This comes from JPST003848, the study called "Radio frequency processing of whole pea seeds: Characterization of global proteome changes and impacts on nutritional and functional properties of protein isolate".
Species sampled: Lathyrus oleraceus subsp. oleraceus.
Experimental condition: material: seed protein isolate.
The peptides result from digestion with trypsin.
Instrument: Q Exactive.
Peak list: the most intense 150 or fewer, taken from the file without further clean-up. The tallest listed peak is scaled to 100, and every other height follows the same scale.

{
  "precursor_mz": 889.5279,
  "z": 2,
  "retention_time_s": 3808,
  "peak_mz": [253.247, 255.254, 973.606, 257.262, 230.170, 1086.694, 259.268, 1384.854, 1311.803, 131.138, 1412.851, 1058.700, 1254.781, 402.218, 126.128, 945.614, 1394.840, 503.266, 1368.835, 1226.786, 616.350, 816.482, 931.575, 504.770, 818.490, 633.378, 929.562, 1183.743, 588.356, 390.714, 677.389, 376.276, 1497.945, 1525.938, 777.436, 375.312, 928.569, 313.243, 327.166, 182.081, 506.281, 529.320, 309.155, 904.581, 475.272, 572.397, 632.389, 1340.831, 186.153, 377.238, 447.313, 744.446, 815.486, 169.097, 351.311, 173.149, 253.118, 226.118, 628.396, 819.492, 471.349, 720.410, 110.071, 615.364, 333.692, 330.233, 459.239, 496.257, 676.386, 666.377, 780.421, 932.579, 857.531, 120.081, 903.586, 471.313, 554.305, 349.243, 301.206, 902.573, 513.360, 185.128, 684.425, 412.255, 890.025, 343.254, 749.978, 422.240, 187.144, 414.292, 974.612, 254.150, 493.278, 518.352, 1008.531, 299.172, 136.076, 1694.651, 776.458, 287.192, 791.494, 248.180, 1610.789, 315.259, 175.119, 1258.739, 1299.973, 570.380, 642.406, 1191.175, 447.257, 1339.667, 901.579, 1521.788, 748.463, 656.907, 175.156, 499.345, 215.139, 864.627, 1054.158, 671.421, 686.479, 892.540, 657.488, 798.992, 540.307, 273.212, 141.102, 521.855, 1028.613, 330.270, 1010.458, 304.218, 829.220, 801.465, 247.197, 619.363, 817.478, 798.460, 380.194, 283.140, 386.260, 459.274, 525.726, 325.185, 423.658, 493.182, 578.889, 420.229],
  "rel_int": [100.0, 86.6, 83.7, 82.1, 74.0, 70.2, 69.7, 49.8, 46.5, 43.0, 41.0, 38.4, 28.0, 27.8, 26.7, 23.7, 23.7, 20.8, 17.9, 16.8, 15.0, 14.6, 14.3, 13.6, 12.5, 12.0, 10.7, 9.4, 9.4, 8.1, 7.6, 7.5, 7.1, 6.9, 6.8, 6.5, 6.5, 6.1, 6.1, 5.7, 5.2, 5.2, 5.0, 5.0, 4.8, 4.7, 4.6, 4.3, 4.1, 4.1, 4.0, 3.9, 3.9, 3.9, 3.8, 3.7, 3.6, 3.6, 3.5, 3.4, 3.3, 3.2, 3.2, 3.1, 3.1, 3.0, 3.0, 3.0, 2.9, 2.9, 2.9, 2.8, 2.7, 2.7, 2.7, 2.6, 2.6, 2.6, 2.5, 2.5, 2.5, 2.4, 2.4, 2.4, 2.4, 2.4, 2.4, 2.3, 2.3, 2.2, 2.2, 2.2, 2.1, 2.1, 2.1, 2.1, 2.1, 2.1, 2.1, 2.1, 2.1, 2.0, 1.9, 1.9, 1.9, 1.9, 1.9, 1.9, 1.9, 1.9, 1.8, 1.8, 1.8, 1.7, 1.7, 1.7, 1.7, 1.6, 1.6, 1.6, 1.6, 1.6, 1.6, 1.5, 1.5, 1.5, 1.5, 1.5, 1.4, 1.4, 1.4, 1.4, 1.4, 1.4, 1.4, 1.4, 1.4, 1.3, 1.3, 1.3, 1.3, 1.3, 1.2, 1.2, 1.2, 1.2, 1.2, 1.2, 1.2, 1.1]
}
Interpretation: [TMT6plex]-GDTIK[TMT6plex]LPAGTIAY
Confidence in the match: 99%
Modified residues: a TMT 6/10/11-plex tag on the N-terminus and a TMT 6/10/11-plex tag on K5
Molecular formula: C76[13C]8H138N16[15N]2O23
Monoisotopic mass: 1777.0391 Da
Error: +1.2 ppm
Bond coverage: 12 of 12
Peptide ends: one end was not made by the enzyme
Residues whose order the peaks leave open: none
Matched peaks: 126.128 reporter ion, 131.138 reporter ion, 136.076 Y immonium, 182.081 y1, 226.118 internal-PAG, 230.170 intact tag, 253.118 y2, 287.192 b1, 327.166 internal-PAGT, 402.218 b2, 475.272 a3, 503.266 b3, 572.397 internal-TIK[TMT6plex], 588.356 a4, 616.350 b4, 798.992 b12²⁺, 945.614 a5, 973.606 b5, 974.612 b5 13C, 1058.700 a6, 1086.694 b6, 1183.743 b7, 1226.786 a8, 1254.781 b8, 1311.803 b9, 1384.854 a10, 1394.840 b10-H2O, 1412.851 b10, 1497.945 a11, 1525.938 b11